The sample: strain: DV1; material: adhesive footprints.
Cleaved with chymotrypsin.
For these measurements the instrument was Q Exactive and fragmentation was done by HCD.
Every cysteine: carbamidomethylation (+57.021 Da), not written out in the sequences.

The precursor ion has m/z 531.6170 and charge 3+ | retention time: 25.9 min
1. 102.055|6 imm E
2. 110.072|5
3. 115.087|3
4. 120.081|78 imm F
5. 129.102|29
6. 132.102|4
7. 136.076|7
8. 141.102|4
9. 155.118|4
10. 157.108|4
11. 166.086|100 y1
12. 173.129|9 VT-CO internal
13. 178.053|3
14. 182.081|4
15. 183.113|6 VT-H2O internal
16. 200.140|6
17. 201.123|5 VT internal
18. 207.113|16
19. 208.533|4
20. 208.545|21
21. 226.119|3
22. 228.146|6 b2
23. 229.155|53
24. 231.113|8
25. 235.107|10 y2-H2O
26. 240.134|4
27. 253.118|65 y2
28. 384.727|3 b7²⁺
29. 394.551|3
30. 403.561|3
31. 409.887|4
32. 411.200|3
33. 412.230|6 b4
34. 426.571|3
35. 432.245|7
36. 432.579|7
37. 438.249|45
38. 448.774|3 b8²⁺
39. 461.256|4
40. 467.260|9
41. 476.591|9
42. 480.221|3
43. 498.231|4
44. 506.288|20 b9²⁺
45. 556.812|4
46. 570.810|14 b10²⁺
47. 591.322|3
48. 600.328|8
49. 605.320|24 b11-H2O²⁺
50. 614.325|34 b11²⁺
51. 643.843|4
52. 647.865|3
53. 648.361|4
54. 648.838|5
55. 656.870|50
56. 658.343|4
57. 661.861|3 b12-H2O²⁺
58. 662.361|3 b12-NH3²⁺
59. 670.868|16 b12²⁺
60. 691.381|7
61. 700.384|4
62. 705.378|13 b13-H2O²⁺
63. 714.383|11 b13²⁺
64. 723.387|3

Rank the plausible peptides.
RAPSVTRKDESISF
Assignment confidence: almost certain
Other contenders: n/a

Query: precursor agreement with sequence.
The calculated m/z equals 531.6179; accordingly, the error equals -1.7 ppm.

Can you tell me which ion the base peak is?
m/z 166.086 is assigned as y1, that is, the last residue (F), charge 1+.

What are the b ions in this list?
b2, b4, b7, b8, b9, b10, b11, b12 and b13.